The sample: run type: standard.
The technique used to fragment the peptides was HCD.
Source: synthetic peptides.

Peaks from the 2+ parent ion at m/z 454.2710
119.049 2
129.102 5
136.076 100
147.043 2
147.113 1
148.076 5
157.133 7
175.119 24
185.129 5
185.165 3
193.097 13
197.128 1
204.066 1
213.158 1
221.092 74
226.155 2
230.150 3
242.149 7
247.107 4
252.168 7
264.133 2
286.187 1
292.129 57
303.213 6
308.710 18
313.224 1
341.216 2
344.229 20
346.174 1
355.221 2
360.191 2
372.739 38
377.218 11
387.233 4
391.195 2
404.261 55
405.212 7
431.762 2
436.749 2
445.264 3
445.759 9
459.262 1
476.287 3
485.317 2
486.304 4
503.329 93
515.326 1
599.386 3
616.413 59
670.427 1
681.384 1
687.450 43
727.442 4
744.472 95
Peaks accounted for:
136.076: Imm-Y
157.133: internal AL-CO
175.119: y1
185.129: internal AL
185.165: internal LV-CO
193.097: a2
213.158: internal LV
221.092: b2
230.150: internal TK
242.149: internal GAL
252.168: y4^2+
264.133: a3
286.187: y2-NH3
292.129: b3
303.213: y2
308.710: y5^2+
341.216: internal GALV
344.229: y6^2+
372.739: y7^2+
377.218: a4
387.233: y3-NH3
404.261: y3
405.212: b4
445.264: prec-H2O^2+
445.759: prec-NH3^2+
485.317: y4-H2O
486.304: y4-NH3
503.329: y4
599.386: y5-NH3
616.413: y5
670.427: y6-NH3
687.450: y6
727.442: y7-NH3
744.472: y7
Match: YGALVTKR [very high, 99%]
Chemical formula: C41H70N12O11
Error: -1.4 ppm
Explained intensity: 95%
Precursor neutral mass: 906.527 Da
Order not shown by the fragments: none